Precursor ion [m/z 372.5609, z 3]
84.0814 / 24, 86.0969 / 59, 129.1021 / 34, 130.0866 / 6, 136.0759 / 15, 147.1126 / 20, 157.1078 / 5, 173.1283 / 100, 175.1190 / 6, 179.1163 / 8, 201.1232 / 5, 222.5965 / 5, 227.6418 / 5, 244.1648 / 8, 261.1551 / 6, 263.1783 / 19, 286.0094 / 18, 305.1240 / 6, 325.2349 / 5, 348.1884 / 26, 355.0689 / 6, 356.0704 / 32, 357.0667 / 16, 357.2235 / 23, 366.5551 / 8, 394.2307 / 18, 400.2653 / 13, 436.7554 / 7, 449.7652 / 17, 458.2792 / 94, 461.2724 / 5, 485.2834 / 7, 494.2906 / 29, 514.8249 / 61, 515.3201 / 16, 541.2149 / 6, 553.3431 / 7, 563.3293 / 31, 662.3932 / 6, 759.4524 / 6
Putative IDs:
* SIRPVYRPK 99%
Precursor error: -0.2 ppm; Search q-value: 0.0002; Residues the ladder does not order: none
Annotation: immonium K-NH3 (84.0814) | immonium L/I (86.0969) | y_1-H2O (129.1021) | y_1-NH3 (130.0866) | immonium Y (136.0759) | y_1 (147.1126) | a_2 (173.1283) | b_3²⁺ (179.1163) | b_2 (201.1232) | b_4²⁺ (227.6418) | y_2 (244.1648) | b_3 (357.2235) | p-H2O³⁺ (366.5551) | y_3 (400.2653) | b_7²⁺ (436.7554) | y_7-NH3²⁺ (449.7652) | y_7²⁺ (458.2792) | b_8²⁺ (485.2834) | y_8²⁺ (514.8249) | b_5 (553.3431) | y_4 (563.3293) | y_5 (662.3932) | y_6 (759.4524)

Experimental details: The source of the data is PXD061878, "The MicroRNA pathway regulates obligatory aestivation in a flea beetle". Species sampled: Psylliodes chrysocephalus. The sample: material: whole body, adult females (pool of 4). Enzymatic digestion was performed using trypsin. Acquisition: HCD on Q Exactive.